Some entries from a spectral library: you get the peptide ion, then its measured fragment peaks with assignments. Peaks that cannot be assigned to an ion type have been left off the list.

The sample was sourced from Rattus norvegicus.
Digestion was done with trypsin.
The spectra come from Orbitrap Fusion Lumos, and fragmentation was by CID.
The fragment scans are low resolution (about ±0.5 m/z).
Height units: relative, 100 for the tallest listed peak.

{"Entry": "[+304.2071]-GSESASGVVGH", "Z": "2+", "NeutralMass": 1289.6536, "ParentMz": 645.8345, "peak_mz": [195.2, 213.2, 312.2, 411.3, 468.3, 555.3, 578.4, 579.3, 637.0, 665.4, 713.4, 736.4, 737.3, 805.4, 823.3, 862.4, 880.5, 881.3, 951.5, 979.5, 980.5, 1078.6, 1079.6, 1135.6, 1136.6], "rel": [6.7, 29.1, 27.4, 3.0, 5.4, 8.2, 10.5, 3.3, 87.6, 5.2, 4.5, 16.6, 2.9, 3.5, 11.8, 3.4, 32.8, 5.2, 7.7, 87.4, 16.6, 100.0, 16.9, 84.5, 18.6], "annotation": ["y2-18", "y2", "y3", "y4", "y5", "y6", "b3", "b3 iso1", "p-18^2+", "b4", "y8", "b5", "b5 iso1", "b6-18", "b6", "b7-18", "b7", "b7 iso1", "a8", "b8", "b8 iso1", "b9", "b9 iso1", "b10", "b10 iso1"]}
Match confidence: high, 99%